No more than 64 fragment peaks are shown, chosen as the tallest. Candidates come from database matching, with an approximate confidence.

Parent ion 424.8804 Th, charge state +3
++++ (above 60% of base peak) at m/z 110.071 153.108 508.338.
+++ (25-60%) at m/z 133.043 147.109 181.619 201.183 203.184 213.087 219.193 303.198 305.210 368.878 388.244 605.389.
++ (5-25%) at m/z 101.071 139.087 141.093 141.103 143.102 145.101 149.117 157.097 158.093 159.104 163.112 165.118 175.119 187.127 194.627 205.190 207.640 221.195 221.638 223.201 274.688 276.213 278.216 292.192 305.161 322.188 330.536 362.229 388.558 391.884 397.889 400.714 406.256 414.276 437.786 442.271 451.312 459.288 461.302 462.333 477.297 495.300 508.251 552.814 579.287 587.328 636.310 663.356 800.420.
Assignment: (itraq8)-TAC(cam)GAGEFR
Match probability: 0.90
Calculated mass: 1271.6235 Da
Share of listed intensity explained: 16%
Backbone bonds with an ion: 7 of 8
Source protein: Prolow-density lipoprotein receptor-related protein 1 (LRP1, A0A452FZB2)
Protein positions: 2572-2580
Peak identities:
immonium C(cam)	133.043
y1-NH3	158.093
y1	175.119
y2-NH3	305.161
tag ion	305.210
y2	322.188
b1	406.256
b2-H2O	459.288
b2	477.297
y4	508.251
y5	579.287
y6	636.310

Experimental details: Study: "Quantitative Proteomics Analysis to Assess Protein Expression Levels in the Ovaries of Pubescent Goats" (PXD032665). The sample was obtained from Capra hircus. Protease for the digest: trypsin. Mass spectrometer: Q Exactive HF.